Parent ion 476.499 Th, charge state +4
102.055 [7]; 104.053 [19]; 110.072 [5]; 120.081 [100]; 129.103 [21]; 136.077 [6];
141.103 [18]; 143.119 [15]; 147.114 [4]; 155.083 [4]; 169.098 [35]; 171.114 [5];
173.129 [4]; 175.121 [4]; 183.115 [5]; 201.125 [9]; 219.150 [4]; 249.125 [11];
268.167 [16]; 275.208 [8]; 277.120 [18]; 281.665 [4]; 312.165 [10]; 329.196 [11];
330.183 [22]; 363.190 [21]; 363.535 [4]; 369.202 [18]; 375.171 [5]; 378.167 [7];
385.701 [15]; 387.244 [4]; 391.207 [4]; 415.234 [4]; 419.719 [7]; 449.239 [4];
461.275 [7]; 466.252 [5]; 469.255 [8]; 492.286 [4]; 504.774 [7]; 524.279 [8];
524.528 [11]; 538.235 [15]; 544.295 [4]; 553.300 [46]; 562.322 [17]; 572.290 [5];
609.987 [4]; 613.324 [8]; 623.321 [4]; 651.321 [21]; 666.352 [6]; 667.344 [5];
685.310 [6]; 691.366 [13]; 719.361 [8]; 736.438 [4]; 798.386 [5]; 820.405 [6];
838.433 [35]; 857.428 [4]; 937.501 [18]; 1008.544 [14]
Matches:
1) MDKYIFPAVFETGEKK, confident, 99%
Elemental formula: C89H135N19O25S | Theoretical neutral mass: 1901.9597 Da | Cleavages seen: 12 of 15 | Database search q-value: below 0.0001 | Protein: Predicted nuclease of the RNAse H fold, HicB family (SAMN02745219_03308, A0A1M6M2X9) | Measured neutral mass: 1901.967 Da
Annotated peaks: {"immonium E": 102.055, "immonium M": 104.053, "immonium F": 120.081, "y_1-H2O": 129.103, "immonium Y": 136.077, "int PA-CO": 141.103, "int AV-CO": 143.119, "y_1": 147.114, "int PA": 169.098, "int AV": 171.114, "int FE-CO": 249.125, "int PAV": 268.167, "y_2": 275.208, "int FE": 277.120, "y_5++": 281.665, "y_10+++": 369.202, "b_3": 375.171, "int FET": 378.167, "int FPAV": 415.234, "y_7++": 419.719, "y_4": 461.275, "y_8++": 469.255, "y_9++": 504.774, "b_4": 538.235, "y_10-H2O++": 544.295, "y_10++": 553.300, "y_5": 562.322, "a_5": 623.321, "b_5": 651.321, "y_6": 691.366, "b_6": 798.386, "y_7": 838.433, "y_8": 937.501, "y_9": 1008.544}

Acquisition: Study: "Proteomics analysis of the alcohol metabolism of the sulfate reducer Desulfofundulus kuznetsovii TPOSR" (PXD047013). The sample derives from Desulfofundulus sp. TPOSR. Conditions of this sample: strain: TPOSR (DSM 110707); genome: GCF_011393055.1; material: cells; treatment: lactate (20 mM) as electron donor; time: mid-exponential phase. The proteins had been digested by trypsin. The instrument in this experiment was Orbitrap Exploris 480; ions were fragmented by HCD.